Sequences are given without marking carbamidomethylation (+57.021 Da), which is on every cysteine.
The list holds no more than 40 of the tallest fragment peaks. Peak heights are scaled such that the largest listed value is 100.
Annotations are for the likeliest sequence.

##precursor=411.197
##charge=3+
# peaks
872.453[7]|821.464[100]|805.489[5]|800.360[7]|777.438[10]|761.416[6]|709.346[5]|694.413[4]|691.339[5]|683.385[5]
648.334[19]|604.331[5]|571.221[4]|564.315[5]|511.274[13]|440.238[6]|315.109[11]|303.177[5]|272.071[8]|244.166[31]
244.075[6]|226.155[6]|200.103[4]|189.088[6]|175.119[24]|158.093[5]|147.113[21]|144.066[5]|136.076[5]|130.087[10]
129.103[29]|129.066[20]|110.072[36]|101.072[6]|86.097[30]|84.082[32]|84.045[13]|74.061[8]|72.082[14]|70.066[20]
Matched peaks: 175.119 y1 | 440.238 y4 | 511.274 y5 | 648.334 y6 | 761.416 y7 | 272.071 b2 | 158.093 y1-NH3 | 872.453 y8-NH3 | 84.045 a1 | 244.075 a2 | 315.109 a3 | 200.103 int(AAG) | 86.097 Imm-L/I | 101.072 Imm-Q | 110.072 Imm-H
Peptide matches:
* (-17.03)-QCAQLHAAGHR	firm
Molecular formula: C50H78N20O15S
Theoretical neutral mass: 1230.5676 Da
Intensity explained: 35%
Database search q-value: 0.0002
Precursor neutral mass: 1230.569 Da

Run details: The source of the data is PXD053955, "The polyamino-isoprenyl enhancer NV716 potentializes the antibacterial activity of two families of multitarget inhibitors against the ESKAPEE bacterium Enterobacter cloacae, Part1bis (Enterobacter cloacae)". Organism of origin: Enterobacter cloacae. The sample: strain: ATCC 23355; material: cell lysate; extract: streptavidin enrichment of click-labelled proteins. Peptides were generated by digestion with trypsin. Spectra from Q Exactive Plus. The peak lists were processed by MaxQuant, which moves fragments of known charge to their 1+ m/z.